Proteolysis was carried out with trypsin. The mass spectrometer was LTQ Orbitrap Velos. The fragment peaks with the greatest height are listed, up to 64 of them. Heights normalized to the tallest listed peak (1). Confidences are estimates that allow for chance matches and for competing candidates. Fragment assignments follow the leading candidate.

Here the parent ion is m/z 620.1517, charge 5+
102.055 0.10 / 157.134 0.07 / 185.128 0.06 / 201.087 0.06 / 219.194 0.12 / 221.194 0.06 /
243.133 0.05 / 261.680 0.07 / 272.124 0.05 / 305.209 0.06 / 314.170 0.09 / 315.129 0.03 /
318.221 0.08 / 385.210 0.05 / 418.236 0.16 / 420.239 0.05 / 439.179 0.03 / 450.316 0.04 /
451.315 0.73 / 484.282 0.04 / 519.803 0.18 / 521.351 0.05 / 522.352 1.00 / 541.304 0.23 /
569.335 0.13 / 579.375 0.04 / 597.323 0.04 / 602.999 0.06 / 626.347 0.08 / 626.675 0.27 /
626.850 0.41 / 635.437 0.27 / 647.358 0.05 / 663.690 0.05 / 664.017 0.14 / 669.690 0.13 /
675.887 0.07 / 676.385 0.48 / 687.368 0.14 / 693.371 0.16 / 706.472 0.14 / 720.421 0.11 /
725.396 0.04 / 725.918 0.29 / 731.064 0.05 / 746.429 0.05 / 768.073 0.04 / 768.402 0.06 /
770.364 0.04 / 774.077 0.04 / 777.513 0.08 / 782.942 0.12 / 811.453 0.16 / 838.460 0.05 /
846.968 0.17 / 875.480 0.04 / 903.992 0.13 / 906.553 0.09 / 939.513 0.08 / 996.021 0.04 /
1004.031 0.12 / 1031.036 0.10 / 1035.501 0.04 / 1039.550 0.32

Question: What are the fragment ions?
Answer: y1 +K(+304.21) 451.32 | y2 +A 522.35 | y2++ 261.68 | y3 +I 635.44 | y3++ 318.22 | y4 +A 706.47 | y5 +A 777.51 | y6 +E 906.55 | b1 +(+304.21)-N(+0.98) 420.24 | b4++ +GEK(+304.21) 519.80 | b5++ +V 569.34 | b6++ +D 626.85 | b7++ +V 676.39 | b8++ +V 725.92 | b9++ +N 782.94 | b10++ +G 811.45 | b11++ +A 846.97 | b12++ +N 903.99 | b13++ +A 939.51 | b14++ +E 1004.03 | b15++ +A 1039.55 | b11-NH3++ 838.46 | b15-NH3++ 1031.04 | int(AI-CO) 157.13 | int(AI) 185.13 | int(AE) 201.09 | int(IE) 243.13 | int(AEA) 272.12 | int(VDV) 314.17 | int(NAE) 315.13 | int(AEAI) 385.21 | imm(E) 102.06 | intact tag 305.21

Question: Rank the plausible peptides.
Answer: (+304.21)-N(+0.98)GEK(+304.21)VDVVNGANAEAIEAAIAK(+304.21) (firm, 99%)

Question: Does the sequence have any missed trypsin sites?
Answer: Yes: after K4 (1 in all).